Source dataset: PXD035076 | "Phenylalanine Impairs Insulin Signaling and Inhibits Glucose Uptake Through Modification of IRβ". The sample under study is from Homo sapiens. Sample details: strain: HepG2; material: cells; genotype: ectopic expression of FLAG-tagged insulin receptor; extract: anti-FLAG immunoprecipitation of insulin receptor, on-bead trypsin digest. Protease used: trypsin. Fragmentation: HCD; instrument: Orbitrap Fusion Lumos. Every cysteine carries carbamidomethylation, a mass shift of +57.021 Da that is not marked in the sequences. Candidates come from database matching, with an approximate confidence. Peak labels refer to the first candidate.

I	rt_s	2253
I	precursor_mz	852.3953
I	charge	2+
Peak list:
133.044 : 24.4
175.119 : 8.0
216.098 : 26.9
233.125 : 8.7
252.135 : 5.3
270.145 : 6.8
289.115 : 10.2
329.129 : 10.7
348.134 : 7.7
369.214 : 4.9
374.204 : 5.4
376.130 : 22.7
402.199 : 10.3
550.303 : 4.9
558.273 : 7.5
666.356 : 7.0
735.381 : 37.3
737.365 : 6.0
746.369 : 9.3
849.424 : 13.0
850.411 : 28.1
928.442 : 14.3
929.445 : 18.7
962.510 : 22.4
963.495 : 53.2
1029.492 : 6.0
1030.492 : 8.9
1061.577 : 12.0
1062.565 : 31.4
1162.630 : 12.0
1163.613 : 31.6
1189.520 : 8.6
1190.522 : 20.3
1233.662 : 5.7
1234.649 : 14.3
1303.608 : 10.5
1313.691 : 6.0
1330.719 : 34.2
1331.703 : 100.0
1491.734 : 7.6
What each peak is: immonium C(cam) at 133.044 | y(8) at 928.442 | b(4) at 402.199 | b(3) at 289.115 | y(10) at 1189.520 | y(5) at 558.273 | y(9) at 1029.492 | a(4) at 374.204
Candidate: SSNLLCTPCLGPCPK
Probability correct: 85%
PTMs: only the fixed ones | Elemental formula: C70H118N20O23S3 | Error: -4.7 ppm | Explained intensity: 13% | Source protein: Insulin receptor (INSR, P06213) | Cleavage: one end was not made by the enzyme | Residues the ladder does not order: S1-N3, P8-L10, G11-K15